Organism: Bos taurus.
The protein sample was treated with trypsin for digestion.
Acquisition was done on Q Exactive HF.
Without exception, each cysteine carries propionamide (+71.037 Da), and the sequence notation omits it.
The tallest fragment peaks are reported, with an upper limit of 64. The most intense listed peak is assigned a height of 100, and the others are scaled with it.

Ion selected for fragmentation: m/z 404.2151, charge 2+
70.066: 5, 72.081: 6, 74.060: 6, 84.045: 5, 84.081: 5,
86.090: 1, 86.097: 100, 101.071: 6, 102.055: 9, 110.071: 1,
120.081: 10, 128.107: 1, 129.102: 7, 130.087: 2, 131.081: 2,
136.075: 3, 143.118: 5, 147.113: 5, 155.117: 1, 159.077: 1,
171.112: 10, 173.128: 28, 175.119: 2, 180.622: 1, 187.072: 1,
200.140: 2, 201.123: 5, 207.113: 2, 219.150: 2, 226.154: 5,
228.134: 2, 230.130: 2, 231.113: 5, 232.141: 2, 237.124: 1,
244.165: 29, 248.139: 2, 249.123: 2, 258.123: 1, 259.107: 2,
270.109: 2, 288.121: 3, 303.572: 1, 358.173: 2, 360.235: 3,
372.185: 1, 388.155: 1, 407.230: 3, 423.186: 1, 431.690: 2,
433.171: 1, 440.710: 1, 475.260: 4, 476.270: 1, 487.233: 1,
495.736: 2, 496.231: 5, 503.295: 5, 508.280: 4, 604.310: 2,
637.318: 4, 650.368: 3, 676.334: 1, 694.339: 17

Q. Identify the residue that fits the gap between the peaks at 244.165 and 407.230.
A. The peaks are 163.065 apart, matching tyrosine (Y) with residue mass 163.063.

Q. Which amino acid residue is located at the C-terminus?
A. Lysine, i.e. K.

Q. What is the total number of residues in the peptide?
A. The peptide has 7 residues.

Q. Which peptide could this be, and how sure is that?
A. LGETYPK
ID confidence: high

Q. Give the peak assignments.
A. 147.11: y1 +K; 244.17: y2 +P; 407.23: y3 +Y; 508.28: y4 +T; 637.32: y5 +E; 694.34: y6 +G; 171.11: b2 +LG; 129.10: y1-H2O; 130.09: y1-NH3; 226.15: y2-H2O; 676.33: y6-H2O; 143.12: a2; 159.08: int GE-CO; 187.07: int GE; 70.07: imm P; 74.06: imm T; 84.05: imm E-H2O; 84.08: imm K-NH3; 86.10: imm L/I; 102.06: imm E; 136.08: imm Y

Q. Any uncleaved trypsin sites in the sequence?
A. None present.

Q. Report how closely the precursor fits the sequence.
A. By calculation the m/z is 404.2160, which means an error of -2.2 ppm.